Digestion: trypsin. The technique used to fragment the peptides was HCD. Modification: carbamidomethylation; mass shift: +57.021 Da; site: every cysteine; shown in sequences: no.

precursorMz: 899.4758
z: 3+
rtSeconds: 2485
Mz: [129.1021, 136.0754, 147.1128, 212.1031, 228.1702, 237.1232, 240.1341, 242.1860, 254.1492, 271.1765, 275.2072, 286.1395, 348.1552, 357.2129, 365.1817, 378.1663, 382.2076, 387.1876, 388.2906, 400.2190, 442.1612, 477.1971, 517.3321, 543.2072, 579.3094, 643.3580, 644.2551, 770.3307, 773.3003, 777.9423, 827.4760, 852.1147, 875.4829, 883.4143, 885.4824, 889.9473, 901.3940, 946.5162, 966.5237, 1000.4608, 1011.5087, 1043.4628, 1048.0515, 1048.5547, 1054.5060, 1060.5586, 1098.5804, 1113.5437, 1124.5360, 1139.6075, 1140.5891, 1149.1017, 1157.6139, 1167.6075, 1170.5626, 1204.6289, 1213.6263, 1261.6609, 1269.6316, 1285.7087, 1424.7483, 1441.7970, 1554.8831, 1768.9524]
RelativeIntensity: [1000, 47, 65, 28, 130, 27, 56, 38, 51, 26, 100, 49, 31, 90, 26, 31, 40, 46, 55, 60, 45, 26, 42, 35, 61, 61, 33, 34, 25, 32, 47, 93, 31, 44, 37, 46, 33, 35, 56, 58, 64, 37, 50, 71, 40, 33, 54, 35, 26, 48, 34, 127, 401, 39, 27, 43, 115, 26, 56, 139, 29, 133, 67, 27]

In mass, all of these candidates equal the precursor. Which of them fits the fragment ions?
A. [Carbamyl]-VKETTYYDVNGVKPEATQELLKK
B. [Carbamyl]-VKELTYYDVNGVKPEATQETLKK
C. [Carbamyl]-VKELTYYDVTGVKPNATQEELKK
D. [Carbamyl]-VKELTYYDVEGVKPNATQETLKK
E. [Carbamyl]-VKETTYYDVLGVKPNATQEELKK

It's E: [Carbamyl]-VKETTYYDVLGVKPNATQEELKK. The b and y ion matches total 15 for A, 8 for B, 16 for C, 8 for D and 23 for E.

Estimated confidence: 99%
Peaks accounted for: 129.1021 [y1-H2O], 136.0754 [immonium Y], 147.1128 [y1], 212.1031 [int PN], 228.1702 [int VK], 242.1860 [int LK], 254.1492 [b2-NH3], 271.1765 [b2], 275.2072 [y2], 378.1663 [int YDV], 382.2076 [b3-H2O], 388.2906 [y3], 400.2190 [b3], 442.1612 [int YYD], 517.3321 [y4], 543.2072 [int TYYD], 579.3094 [y10^2], 643.3580 [y11^2], 777.9423 [y14^2], 827.4760 [y15^2], 852.1147 [y22^3], 875.4829 [y7], 946.5162 [y8], 966.5237 [y17^2], 1043.4628 [b8], 1048.0515 [y18^2], 1048.5547 [y18^2 isotope], 1060.5586 [y9], 1098.5804 [y19^2], 1124.5360 [b9-H2O], 1139.6075 [y10-H2O], 1140.5891 [y10-NH3], 1149.1017 [y20^2], 1157.6139 [y10], 1204.6289 [y21-H2O^2], 1213.6263 [y21^2], 1285.7087 [y11], 1441.7970 [y13], 1554.8831 [y14]